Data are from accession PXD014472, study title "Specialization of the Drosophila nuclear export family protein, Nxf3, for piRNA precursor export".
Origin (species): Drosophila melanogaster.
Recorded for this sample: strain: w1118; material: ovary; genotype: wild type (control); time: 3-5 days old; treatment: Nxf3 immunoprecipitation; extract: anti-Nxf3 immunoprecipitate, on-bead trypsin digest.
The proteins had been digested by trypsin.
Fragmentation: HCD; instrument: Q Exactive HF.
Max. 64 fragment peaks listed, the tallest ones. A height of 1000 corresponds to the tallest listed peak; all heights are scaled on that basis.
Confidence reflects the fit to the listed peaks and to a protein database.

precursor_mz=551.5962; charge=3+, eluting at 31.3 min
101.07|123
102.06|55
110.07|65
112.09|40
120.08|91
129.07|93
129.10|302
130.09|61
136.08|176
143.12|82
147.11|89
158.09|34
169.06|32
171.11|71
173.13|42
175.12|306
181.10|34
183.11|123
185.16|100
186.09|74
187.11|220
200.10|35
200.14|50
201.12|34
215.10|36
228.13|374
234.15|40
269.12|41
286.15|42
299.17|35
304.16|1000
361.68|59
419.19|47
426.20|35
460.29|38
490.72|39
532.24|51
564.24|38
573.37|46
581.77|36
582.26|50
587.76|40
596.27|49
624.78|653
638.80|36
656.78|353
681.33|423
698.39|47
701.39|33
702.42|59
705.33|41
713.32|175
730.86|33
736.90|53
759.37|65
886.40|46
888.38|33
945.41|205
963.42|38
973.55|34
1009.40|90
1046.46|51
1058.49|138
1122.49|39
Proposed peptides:
#1 AGVLGQM[Oxidation]EEFRDER 0.99
Precursor mass error: +2.6 ppm
Explained intensity: 63%
Cleavages seen: 10 of 13
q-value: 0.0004
Measured neutral mass: 1651.767 Da
Residues the ladder does not order: A1-G2, G5-Q6, F10-R11
Annotation: 175.12 [y1 +R]; 304.16 [y2 +E]; 419.19 [y3 +D]; 361.68 [y5^2+ +FR]; 426.20 [y6^2+ +E]; 490.72 [y7^2+ +E]; 564.24 [y8^2+ +M[Oxidation]]; 656.78 [y10^2+ +GQ]; 713.32 [y11^2+ +L]; 129.07 [b2 +AG]; 228.13 [b3 +V]; 158.09 [y1-NH3]; 286.15 [y2-H2O]; 705.33 [y5-NH3]; 963.42 [y7-NH3]; 532.24 [y8-CH4SO^2+]; 624.78 [y10-CH4SO^2+]; 681.33 [y11-CH4SO^2+]; 101.07 [a2]; 200.14 [a3]; 143.12 [LG-CO internal]; 171.11 [LG internal]; 186.09 [GQ internal]; 299.17 [LGQ internal]; 102.06 [imm E]; 112.09 [imm R-NH3]; 120.08 [imm F]